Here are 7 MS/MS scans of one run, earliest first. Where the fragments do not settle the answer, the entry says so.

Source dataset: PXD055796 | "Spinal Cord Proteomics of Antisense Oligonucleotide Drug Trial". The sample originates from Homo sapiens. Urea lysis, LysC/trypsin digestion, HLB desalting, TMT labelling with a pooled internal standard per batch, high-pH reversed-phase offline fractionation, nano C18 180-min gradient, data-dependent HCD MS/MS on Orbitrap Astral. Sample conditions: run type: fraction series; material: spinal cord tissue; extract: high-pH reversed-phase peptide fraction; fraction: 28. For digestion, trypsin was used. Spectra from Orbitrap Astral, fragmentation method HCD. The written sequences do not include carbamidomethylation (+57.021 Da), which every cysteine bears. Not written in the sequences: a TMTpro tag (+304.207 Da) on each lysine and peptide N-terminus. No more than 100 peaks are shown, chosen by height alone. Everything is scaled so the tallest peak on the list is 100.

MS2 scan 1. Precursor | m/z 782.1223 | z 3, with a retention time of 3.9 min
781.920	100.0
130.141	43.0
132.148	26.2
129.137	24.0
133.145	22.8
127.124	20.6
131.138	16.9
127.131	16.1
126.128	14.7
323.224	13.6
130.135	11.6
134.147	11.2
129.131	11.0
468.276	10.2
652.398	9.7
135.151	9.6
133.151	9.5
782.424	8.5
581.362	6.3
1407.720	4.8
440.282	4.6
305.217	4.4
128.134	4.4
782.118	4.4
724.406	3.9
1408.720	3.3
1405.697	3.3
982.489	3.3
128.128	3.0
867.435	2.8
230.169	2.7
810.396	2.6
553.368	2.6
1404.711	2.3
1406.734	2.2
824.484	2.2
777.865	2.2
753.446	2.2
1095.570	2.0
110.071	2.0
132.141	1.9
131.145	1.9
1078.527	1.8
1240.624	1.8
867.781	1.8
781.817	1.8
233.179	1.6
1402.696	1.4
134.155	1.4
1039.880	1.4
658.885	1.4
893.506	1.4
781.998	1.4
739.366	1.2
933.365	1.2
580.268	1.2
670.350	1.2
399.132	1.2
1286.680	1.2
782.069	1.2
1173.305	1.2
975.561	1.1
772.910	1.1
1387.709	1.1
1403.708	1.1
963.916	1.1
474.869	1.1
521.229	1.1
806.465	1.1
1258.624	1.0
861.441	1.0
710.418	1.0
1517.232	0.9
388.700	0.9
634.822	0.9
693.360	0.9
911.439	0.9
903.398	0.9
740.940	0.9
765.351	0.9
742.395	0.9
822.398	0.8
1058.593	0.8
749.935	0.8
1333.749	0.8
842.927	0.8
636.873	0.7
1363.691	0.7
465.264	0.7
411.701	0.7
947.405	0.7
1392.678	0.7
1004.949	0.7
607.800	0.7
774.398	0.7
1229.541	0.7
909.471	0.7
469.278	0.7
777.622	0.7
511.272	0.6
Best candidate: no confident match
Precursor neutral mass: 2343.345 Da

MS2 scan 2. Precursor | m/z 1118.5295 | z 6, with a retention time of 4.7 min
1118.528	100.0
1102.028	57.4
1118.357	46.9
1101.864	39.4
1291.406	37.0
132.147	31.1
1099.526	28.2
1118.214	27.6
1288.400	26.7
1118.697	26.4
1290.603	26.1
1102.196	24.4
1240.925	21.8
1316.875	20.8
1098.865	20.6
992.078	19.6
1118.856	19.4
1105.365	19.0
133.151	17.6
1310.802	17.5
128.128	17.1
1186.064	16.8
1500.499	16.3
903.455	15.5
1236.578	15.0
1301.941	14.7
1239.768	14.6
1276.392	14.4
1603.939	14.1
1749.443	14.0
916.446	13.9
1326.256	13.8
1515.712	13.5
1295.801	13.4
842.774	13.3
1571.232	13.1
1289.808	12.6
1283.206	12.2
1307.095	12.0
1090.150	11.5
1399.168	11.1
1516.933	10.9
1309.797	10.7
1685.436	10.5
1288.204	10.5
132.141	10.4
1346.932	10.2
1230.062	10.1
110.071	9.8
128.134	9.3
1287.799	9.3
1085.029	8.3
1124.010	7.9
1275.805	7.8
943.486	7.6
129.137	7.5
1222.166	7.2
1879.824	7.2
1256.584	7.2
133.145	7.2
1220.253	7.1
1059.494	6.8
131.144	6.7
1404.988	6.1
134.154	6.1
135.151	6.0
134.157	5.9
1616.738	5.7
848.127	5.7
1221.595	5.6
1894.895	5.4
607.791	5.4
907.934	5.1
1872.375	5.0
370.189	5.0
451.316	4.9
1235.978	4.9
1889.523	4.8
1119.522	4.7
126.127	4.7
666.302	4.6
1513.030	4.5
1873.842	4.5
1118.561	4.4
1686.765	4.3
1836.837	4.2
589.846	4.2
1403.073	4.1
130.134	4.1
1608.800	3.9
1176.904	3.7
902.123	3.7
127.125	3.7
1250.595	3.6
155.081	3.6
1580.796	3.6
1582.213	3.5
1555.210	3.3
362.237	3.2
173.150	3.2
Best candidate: no peptide assigned
Precursor neutral mass: 6705.133 Da

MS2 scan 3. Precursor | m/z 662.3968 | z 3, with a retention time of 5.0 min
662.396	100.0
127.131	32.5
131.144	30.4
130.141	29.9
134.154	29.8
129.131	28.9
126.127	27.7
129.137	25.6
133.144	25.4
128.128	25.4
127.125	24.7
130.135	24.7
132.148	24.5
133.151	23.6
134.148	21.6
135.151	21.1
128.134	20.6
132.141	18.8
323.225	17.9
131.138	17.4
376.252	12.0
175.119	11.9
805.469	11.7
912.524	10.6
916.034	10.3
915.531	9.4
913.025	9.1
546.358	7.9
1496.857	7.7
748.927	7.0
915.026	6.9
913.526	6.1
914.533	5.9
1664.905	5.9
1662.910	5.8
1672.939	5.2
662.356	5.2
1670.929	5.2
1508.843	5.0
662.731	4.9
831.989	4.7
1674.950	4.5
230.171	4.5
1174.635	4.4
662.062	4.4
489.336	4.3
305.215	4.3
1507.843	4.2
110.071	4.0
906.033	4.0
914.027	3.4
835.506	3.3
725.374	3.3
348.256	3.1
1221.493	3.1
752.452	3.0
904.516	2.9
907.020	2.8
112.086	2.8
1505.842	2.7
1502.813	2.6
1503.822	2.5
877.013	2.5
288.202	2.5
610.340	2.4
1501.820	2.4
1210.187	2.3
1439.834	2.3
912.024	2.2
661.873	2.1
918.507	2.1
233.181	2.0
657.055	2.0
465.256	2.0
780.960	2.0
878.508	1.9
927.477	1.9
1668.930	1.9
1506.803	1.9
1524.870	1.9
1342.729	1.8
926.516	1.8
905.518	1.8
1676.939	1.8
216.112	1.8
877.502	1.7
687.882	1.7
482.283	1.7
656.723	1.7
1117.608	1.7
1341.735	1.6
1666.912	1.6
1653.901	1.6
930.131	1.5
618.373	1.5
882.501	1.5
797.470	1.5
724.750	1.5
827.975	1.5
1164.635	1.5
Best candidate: ALGLELRRLGPGCLR
ID confidence: 30%
Alternative assignments: anything else (70%)
Precursor neutral mass: 1984.169 Da
Peak assignments: 662.396 is precursor^3+, 127.131 is reporter, 131.144 is reporter, 130.141 is reporter, 134.154 is reporter, 129.131 is reporter, 126.127 is reporter, 129.137 is reporter, 133.144 is reporter, 128.128 is reporter, 127.125 is reporter, 130.135 is reporter, 132.148 is reporter, 133.151 is reporter, 134.148 is reporter, 135.151 is reporter, 128.134 is reporter, 132.141 is reporter, 131.138 is reporter, 376.252 is b1, 175.119 is y1, 805.469 is y14^2+, 546.358 is b3, 1496.857 is y13, 748.927 is y13^2+, 662.731 is precursor^3+ M+1, 489.336 is b2, 305.215 is tag ion, 906.033 is b14^2+, 348.256 is a1, 112.086 is imm(R-NH3), 288.202 is y2, 1439.834 is y12, 657.055 is precursor-NH3^3+ M+1, 656.723 is precursor-NH3^3+

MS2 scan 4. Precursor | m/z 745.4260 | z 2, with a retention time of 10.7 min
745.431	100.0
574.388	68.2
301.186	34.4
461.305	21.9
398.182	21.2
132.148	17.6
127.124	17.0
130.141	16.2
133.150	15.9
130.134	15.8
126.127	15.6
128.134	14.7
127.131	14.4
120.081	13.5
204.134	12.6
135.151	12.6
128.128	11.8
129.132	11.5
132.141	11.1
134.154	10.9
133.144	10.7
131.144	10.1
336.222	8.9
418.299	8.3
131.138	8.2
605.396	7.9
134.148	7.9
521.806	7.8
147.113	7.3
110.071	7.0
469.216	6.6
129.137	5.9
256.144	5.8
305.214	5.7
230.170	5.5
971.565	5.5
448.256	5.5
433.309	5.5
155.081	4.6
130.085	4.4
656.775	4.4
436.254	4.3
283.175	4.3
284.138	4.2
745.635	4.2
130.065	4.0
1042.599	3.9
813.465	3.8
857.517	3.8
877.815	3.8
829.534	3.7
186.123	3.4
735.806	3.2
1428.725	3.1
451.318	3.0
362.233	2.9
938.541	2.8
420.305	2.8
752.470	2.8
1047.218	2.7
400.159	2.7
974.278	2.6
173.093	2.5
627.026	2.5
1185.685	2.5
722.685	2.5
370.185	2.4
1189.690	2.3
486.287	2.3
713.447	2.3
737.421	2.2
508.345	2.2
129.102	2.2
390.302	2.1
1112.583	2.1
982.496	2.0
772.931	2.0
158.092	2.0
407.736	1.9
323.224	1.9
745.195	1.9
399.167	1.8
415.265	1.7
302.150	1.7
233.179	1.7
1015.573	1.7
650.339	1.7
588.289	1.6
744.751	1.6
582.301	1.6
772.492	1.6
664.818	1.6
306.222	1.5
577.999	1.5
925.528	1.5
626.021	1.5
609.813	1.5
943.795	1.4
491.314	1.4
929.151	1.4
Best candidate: unassigned
Precursor neutral mass: 1488.837 Da

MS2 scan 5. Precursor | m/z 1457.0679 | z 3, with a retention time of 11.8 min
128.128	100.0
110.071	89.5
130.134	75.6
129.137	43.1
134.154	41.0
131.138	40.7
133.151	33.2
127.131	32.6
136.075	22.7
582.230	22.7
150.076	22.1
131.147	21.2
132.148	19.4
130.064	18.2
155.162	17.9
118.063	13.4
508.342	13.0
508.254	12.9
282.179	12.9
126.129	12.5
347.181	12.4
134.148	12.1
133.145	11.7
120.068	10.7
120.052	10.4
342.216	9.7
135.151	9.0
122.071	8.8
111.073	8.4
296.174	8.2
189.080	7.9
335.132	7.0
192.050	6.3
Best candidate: unidentified
Precursor neutral mass: 4368.182 Da

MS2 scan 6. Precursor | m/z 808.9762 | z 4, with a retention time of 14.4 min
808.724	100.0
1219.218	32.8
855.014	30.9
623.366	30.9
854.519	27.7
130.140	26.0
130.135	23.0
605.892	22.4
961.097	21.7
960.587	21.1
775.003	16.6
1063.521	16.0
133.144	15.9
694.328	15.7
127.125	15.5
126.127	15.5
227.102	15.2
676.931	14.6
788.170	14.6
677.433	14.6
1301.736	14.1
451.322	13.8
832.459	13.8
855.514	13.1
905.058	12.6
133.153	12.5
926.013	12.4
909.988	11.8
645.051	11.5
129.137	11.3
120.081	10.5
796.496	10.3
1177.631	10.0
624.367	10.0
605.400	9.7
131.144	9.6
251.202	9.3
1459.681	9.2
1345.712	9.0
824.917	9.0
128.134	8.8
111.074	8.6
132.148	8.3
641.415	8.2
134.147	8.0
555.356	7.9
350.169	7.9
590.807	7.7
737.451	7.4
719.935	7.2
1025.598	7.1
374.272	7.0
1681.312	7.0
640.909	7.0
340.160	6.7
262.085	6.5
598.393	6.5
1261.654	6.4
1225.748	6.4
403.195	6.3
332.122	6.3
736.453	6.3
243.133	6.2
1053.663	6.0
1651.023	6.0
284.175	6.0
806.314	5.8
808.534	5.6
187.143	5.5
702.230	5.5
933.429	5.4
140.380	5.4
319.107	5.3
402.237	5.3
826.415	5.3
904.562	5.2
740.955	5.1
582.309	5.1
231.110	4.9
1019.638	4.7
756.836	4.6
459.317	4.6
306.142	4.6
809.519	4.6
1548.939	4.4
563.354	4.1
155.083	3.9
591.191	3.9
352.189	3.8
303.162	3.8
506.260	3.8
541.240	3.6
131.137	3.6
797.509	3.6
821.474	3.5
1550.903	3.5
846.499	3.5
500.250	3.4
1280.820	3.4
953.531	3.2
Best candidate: no confident match
Precursor neutral mass: 3231.876 Da

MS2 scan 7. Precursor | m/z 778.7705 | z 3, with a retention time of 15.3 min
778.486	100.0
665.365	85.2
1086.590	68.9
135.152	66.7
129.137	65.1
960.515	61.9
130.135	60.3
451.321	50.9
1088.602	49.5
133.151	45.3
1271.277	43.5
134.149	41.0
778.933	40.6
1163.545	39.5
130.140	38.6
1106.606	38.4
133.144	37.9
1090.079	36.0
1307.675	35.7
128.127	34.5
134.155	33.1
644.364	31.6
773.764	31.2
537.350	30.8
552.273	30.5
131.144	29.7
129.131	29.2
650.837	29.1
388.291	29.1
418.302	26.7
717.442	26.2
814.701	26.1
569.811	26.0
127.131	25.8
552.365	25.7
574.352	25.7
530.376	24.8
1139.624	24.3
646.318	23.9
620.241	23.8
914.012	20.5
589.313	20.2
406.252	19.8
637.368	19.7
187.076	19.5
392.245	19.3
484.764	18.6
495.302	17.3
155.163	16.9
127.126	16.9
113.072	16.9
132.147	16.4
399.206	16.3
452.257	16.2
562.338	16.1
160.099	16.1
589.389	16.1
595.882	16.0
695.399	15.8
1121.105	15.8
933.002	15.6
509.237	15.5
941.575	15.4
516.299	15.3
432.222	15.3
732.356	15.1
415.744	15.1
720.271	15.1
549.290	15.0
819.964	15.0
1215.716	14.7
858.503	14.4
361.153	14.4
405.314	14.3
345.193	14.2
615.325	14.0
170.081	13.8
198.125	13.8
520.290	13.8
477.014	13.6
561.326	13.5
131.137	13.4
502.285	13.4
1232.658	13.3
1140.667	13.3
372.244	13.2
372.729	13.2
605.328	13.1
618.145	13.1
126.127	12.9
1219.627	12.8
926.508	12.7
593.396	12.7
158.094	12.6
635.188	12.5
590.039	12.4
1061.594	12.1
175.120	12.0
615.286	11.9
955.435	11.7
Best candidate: no confident match
Precursor neutral mass: 2333.290 Da